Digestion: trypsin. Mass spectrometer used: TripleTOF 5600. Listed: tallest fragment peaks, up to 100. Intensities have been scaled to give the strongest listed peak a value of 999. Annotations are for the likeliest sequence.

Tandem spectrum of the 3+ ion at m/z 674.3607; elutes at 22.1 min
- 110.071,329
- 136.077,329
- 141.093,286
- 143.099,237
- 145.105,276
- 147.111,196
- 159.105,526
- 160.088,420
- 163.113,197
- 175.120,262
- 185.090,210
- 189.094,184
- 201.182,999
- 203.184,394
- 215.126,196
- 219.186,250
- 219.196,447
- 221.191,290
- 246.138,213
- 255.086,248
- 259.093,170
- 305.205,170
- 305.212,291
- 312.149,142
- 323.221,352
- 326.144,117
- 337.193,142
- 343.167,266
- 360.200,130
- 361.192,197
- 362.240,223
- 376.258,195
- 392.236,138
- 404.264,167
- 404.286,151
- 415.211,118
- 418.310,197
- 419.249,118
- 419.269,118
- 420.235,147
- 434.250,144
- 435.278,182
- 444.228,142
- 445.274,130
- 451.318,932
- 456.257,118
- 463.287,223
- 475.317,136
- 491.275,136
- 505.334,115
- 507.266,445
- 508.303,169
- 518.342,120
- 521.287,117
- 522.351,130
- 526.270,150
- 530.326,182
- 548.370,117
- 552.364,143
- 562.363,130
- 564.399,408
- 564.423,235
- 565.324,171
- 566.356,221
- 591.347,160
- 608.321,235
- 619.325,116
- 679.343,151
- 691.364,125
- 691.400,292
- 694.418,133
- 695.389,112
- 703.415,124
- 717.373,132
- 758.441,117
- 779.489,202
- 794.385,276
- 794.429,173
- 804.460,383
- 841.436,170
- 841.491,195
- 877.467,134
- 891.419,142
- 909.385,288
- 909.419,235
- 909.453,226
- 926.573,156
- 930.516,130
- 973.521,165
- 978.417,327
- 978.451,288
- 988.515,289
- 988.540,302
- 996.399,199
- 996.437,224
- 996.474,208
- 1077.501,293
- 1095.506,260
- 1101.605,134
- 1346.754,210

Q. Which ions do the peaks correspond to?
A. 305.212 is whole tag, 451.318 is y1, 507.266 is b2, 564.399 is y2, 608.321 is b3, 679.343 is b4, 779.489 is y4, 794.385 is b5, 909.419 is b6, 926.573 is y5, 978.417 is b7-H2O, 996.437 is b7, 1077.501 is b8-H2O, 1095.506 is b8

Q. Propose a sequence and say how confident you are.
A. (+304.21)-SDTADDSVFSQLK(+304.21)
Probability: 0.99
Other candidates: none in contention